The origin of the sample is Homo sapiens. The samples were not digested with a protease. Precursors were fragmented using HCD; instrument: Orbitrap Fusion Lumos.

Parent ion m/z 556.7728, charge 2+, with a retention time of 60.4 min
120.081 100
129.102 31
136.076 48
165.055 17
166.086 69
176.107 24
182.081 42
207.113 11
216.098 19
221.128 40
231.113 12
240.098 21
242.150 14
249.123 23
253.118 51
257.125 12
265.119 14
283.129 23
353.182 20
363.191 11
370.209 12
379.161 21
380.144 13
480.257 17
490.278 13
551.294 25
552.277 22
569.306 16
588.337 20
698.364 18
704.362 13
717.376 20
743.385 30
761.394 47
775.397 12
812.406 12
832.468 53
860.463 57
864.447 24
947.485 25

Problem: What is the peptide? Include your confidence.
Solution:
* QQLQAFNTY [99%]

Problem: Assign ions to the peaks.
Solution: 120.081 imm F; 136.076 imm Y; 182.081 y1; 551.294 b5-H2O; 283.129 y2; 552.277 b5-NH3; 240.098 b2-NH3; 379.161 y3-H2O; 353.182 b3-NH3; 216.098 NT internal; 698.364 b6-H2O; 480.257 b4-H2O; 569.306 b5; 265.119 y2-H2O; 242.150 QL internal; 380.144 y3-NH3; 812.406 b7-H2O; 370.209 b3; 257.125 b2